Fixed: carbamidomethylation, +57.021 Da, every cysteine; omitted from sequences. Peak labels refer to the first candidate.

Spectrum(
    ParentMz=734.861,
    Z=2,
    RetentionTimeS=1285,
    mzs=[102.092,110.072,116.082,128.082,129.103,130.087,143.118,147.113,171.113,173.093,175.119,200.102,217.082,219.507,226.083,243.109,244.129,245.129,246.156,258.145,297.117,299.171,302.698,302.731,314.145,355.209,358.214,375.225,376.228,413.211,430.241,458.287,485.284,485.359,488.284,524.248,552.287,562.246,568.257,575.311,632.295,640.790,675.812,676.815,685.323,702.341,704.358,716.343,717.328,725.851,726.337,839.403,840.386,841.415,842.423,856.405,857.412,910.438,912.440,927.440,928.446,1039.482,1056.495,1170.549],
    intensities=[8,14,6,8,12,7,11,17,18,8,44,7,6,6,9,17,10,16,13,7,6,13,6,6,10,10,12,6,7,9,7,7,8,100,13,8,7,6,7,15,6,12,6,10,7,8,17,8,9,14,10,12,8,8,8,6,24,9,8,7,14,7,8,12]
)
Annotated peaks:
110.072: imm. H
143.118: a2
171.113: b2
175.119: y1
200.102: int(AQ)
217.082: int(ES)
243.109: int(QN)
246.156: y2
299.171: b3
314.145: int(AQN)
413.211: b4
488.284: y4
524.248: b5-NH3
575.311: y5
676.815: y12-NH3^2
685.323: y12^2
704.358: y6
725.851: p-H2O^2
726.337: p-NH3^2
839.403: y7-H2O
840.386: y7-NH3
857.412: y7
910.438: y8-H2O
928.446: y8
1039.482: y9-NH3
1056.495: y9
1170.549: y10
Candidate: VAQNQAH[Oxidation]ESELAR - leaning, 75%; something unlisted - doubtful, 25%

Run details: The study's record names Caenorhabditis elegans and Homo sapiens. Proteolysis was carried out with trypsin. The peptide ions were fragmented by HCD; the mass spectrometer was Q Exactive HF.